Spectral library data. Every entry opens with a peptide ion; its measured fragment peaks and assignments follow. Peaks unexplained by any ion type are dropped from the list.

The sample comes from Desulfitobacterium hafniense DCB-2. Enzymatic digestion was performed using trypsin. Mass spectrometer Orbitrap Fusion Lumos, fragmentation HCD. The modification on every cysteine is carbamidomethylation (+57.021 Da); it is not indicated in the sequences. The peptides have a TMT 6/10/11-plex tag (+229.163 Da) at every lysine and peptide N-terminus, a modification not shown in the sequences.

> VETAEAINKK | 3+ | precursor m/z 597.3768
m/z 230.174 (I=100) = intact tag
m/z 301.248 (I=6) = a1
m/z 329.244 (I=15) = b1
m/z 367.276 (I=4) = y2²⁺
m/z 376.282 (I=19) = y1
m/z 415.786 (I=2) = y3-NH3²⁺
m/z 424.299 (I=8) = y3²⁺
m/z 430.293 (I=6) = a2
m/z 458.288 (I=25) = b2
m/z 480.842 (I=5) = y4²⁺
m/z 516.361 (I=13) = y5²⁺
m/z 531.342 (I=3) = a3
m/z 541.327 (I=2) = b3-H2O
m/z 559.338 (I=10) = b3
m/z 580.883 (I=3) = y6²⁺
m/z 591.376 (I=2) = precursor-H2O³⁺
m/z 591.709 (I=5) = precursor-NH3³⁺
m/z 602.381 (I=2) = a4
m/z 612.365 (I=2) = b4-H2O
m/z 616.402 (I=5) = y7²⁺
m/z 630.376 (I=8) = b4
m/z 666.926 (I=8) = y8²⁺
m/z 707.930 (I=2) = b9²⁺
m/z 722.442 (I=2) = y9-H2O²⁺
m/z 731.447 (I=8) = y9²⁺
m/z 733.545 (I=3) = y2
m/z 759.420 (I=14) = b5
m/z 830.458 (I=2) = b6
Match confidence: 99%

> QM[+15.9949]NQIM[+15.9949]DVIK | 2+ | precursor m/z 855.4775
m/z 230.172 (I=100) = intact tag
m/z 330.237 (I=27) = a1
m/z 358.232 (I=43) = b1
m/z 376.279 (I=56) = y1
m/z 441.270 (I=10) = b2-CH4SO
m/z 489.364 (I=20) = y2
m/z 555.314 (I=12) = b3-CH4SO
m/z 588.433 (I=37) = y3
m/z 683.373 (I=37) = b4-CH4SO
m/z 703.462 (I=13) = y4
m/z 719.377 (I=5) = a4
m/z 747.372 (I=11) = b4
m/z 786.499 (I=27) = y5-CH4SO
m/z 796.459 (I=16) = b5-CH4SO
m/z 832.463 (I=7) = a5
m/z 860.457 (I=5) = b5
m/z 899.584 (I=8) = y6-CH4SO
m/z 1058.523 (I=13) = b7-CH4SO
m/z 1141.686 (I=5) = y8-CH4SO
m/z 1157.591 (I=6) = b8-CH4SO
Match confidence: 99%

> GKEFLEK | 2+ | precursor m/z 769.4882
m/z 230.172 (I=100) = intact tag
m/z 376.279 (I=26) = y1
m/z 505.323 (I=11) = y2
m/z 616.459 (I=6) = a2
m/z 644.456 (I=8) = b2
m/z 745.504 (I=10) = a3
m/z 765.477 (I=6) = y4
m/z 773.500 (I=18) = b3
m/z 876.517 (I=5) = y5-H2O
m/z 892.576 (I=10) = a4
m/z 894.525 (I=5) = y5
m/z 920.569 (I=18) = b4
m/z 1005.660 (I=10) = a5
m/z 1033.653 (I=8) = b5
m/z 1162.694 (I=17) = b6
Match confidence: 95%